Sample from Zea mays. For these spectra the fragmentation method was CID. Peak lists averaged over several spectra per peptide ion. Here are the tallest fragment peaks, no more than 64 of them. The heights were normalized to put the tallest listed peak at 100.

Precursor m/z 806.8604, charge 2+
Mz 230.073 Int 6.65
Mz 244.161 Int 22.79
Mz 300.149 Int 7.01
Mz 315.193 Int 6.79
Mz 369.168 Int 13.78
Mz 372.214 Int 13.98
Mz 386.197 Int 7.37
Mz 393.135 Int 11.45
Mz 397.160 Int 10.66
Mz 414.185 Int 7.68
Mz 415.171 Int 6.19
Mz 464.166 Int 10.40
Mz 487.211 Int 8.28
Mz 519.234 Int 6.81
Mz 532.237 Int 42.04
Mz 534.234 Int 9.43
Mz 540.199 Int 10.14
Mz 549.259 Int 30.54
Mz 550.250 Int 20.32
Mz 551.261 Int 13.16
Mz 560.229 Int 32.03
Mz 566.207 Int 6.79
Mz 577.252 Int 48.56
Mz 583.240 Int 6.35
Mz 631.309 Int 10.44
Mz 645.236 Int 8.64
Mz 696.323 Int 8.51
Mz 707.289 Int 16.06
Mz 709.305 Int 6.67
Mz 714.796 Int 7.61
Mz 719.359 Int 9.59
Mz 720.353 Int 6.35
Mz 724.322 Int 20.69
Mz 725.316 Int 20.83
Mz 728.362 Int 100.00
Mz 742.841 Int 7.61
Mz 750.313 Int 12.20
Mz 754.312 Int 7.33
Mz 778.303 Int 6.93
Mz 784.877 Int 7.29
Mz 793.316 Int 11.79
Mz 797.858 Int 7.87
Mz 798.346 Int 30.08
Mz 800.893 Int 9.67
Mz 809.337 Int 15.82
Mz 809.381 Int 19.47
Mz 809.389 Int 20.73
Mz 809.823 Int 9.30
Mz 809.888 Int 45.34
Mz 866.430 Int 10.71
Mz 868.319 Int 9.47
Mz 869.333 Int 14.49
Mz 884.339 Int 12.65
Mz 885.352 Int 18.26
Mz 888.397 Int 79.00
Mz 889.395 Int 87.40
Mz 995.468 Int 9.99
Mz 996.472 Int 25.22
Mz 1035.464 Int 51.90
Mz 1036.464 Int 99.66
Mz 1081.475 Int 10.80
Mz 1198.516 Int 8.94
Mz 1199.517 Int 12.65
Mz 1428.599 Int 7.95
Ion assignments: 244.161 = y2+ +PK, 315.193 = y3+ +A, 372.214 = y4+ +G, 532.237 = y5+ +C(cam), 631.309 = y6+ +V, 728.362 = y7+ +P, 888.397 = y8+ +C(cam), 1035.464 = y9+ +F, 1198.516 = y10+ +Y, 1428.599 = y12+ +DN(deam), 714.796 = y12++, 750.313 = y13++ +A, 300.149 = b3+ +LAD, 415.171 = b4+ +N(deam), 725.316 = b6+ +YF, 885.352 = b7+ +C(cam), 1081.475 = b9+ +PV, 397.160 = b4-H2O+, 560.229 = b5-H2O+, 707.289 = b6-H2O+, 868.319 = b7-NH3+, 797.858 = precursor-H2O++, 798.346 = precursor-NH3++, 889.395 = y8+ iso1, 1199.517 = y10+ iso1
Candidate: LADN(deam)YFC(cam)PVC(cam)GAPK [high]
Modifications: deamidation on N4, carbamidomethylation on C7 and carbamidomethylation on C10 | Calculated mass: 1611.7062 Da | Share of listed intensity explained: 51% | Order not shown by the fragments: P13-K14